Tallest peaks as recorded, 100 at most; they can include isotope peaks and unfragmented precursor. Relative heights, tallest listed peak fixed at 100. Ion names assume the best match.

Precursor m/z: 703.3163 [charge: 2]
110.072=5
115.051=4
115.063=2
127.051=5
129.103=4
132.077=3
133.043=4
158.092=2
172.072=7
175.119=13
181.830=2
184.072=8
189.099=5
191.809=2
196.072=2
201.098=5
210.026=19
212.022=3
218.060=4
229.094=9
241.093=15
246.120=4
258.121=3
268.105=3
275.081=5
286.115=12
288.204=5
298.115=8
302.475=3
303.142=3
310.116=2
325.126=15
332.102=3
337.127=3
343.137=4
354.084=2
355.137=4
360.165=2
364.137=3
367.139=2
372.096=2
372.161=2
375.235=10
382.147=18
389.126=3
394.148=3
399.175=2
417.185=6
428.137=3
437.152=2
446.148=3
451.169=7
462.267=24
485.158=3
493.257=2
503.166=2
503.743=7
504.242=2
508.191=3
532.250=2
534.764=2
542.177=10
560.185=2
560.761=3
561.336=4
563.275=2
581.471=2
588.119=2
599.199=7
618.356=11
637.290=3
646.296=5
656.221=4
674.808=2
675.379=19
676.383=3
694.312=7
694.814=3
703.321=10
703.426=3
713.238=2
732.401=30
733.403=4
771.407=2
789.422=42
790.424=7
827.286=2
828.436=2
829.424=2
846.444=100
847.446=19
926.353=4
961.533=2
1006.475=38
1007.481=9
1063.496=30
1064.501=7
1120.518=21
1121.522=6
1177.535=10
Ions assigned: 175.119 = y1 | 288.204 = y2 | 375.235 = y3 | 462.267 = y4 | 561.336 = y5 | 618.356 = y6 | 675.379 = y7 | 732.401 = y8 | 789.422 = y9 | 846.444 = y10 | 1006.475 = y11 | 503.743 = y11^2 | 1063.496 = y12 | 532.250 = y12^2 | 1120.518 = y13 | 560.761 = y13^2 | 1177.535 = y14 | 646.296 = y16^2 | 674.808 = y17^2 | 115.051 = b2 | 172.072 = b3 | 229.094 = b4 | 286.115 = b5 | 343.137 = b6 | 560.185 = b8 | 158.092 = y1-NH3 | 771.407 = y9-H2O | 828.436 = y10-H2O | 829.424 = y10-NH3 | 637.290 = y16-H2O^2 | 268.105 = b5-H2O | 325.126 = b6-H2O | 382.147 = b7-H2O | 542.177 = b8-H2O | 599.199 = b9-H2O | 656.221 = b10-H2O | 713.238 = b11-H2O | 827.286 = b13-H2O | 926.353 = b14-H2O | 201.098 = a4 | 258.121 = a5 | 694.312 = p-H2O^2 | 703.321 = p^2 | 218.060 = int(GC(cam)) | 275.081 = int(GGC(cam)) | 332.102 = int(GGGC(cam)) | 133.043 = immonium C(cam) | 504.242 = y11^2 13C | 676.383 = y7 13C | 694.814 = p-H2O^2 13C | 733.403 = y8 13C | 790.424 = y9 13C | 847.446 = y10 13C | 1007.481 = y11 13C | 1064.501 = y12 13C | 1121.522 = y13 13C
Best match: GGGGGGGC(cam)GGGGGVSSLR
Est. probability: 99%
Mods: carbamidomethylation on C8
Share of listed intensity explained: 79%
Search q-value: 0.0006
Peptide ends: one end was not made by the enzyme

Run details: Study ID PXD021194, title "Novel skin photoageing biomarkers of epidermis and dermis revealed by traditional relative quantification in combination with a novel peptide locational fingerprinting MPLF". Source species: Homo sapiens. Recorded for this sample: material: skin epidermis. Digestion enzyme: trypsin. The instrument was Q Exactive, and the fragmentation method was HCD.